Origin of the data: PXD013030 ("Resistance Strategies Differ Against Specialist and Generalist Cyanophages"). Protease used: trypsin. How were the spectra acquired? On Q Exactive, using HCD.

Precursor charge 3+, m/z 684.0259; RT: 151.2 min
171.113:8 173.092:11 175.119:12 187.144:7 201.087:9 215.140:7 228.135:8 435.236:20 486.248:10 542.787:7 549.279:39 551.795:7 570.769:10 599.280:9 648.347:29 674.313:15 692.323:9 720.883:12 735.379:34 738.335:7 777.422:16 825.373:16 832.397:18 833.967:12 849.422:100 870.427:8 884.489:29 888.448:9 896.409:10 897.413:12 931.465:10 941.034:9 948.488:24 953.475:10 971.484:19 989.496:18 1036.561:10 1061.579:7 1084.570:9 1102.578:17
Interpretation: EAAEKYPVTLVNSVNPYR
Match probability: 99%
Chemical formula: C92H144N24O29
Theoretical neutral mass: 2049.0531 Da
Precursor mass error: +1.3 ppm
Matched intensity: 71%
Backbone bonds with an ion: 11 of 17
Measured neutral mass: 2049.056 Da
Peak assignments: 175.12 y1 | 435.24 y3 | 549.28 y4 | 648.35 y5 | 735.38 y6 | 849.42 y7 | 948.49 y8 | 1061.58 y9 | 201.09 b2 | 692.32 b6 | 888.45 b8 | 989.50 b9 | 1102.58 b10 | 551.80 b10²⁺ | 832.40 y7-NH3 | 931.47 y8-NH3 | 674.31 b6-H2O | 971.48 b9-H2O | 486.25 b9-H2O²⁺ | 1084.57 b10-H2O | 542.79 b10-H2O²⁺ | 173.09 a2 | 187.14 internal TL-CO | 215.14 internal TL